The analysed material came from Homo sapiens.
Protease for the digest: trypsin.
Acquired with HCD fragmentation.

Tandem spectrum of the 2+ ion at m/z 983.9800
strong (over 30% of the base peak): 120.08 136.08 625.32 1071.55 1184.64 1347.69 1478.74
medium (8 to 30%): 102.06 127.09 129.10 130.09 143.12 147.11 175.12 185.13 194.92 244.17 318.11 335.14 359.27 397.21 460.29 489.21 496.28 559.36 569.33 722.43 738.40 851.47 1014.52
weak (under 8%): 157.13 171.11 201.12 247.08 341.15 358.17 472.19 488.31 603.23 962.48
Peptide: MDAK(carb)MYLGYEYVTAIR
Estimated confidence: low, 55%
Alternatives: (carb)-MDAKMYLGYEYVTAIR (very low, 35%)
The fragments leave the site open.
Protein's organism: Homo sapiens
Precursor neutral mass: 1965.945 Da
Ions assigned for the first candidate: Imm-E (102.06), Imm-Y (136.08), LG-CO internal (143.12), AI-CO internal (157.13), LG internal (171.11), y1 (175.12), AI internal (185.13), VT internal (201.12), b2 (247.08), b3 (318.11), DAK(carb) internal (358.17), y4 (460.29), b4-NH3 (472.19), b4 (489.21), y5 (559.36), b5-NH3 (603.23), y6 (722.43), y7 (851.47), y8 (1014.52), y9 (1071.55), y10 (1184.64), y11 (1347.69), y12 (1478.74)